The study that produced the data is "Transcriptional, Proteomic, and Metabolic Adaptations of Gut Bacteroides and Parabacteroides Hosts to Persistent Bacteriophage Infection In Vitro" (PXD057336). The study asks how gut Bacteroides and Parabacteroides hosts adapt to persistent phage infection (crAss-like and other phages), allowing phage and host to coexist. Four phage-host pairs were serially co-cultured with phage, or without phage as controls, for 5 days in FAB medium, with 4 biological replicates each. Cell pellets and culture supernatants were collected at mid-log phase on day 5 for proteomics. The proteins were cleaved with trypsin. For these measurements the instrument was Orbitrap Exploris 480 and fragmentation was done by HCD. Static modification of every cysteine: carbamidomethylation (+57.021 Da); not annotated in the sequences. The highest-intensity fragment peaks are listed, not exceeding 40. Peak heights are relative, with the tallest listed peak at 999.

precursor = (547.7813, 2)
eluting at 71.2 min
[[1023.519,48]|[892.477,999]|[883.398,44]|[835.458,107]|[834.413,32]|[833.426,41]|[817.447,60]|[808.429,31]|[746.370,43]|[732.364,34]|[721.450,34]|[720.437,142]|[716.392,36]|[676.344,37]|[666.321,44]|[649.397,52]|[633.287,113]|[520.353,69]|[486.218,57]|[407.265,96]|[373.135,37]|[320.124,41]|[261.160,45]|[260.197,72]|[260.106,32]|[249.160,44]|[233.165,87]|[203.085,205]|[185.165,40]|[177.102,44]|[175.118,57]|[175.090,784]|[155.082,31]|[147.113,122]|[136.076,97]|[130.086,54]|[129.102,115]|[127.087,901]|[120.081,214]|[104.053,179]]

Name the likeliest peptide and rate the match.
AMGDAELFIK, probability 99%

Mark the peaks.
104.053 = immonium M; 120.081 = immonium F; 129.102 = y1-H2O; 130.086 = y1-NH3; 147.113 = y1; 175.090 = a2; 203.085 = b2; 233.165 = int LF-CO; 260.106 = b3; 260.197 = y2; 261.160 = int LF; 373.135 = int GDAE; 407.265 = y3; 520.353 = y4; 649.397 = y5; 817.447 = y7-H2O; 835.458 = y7; 892.477 = y8; 1023.519 = y9

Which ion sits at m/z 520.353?
Peak at m/z 520.353, assigned y4: the last 4 residues (LFIK), charge 1+.

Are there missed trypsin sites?
No missed sites.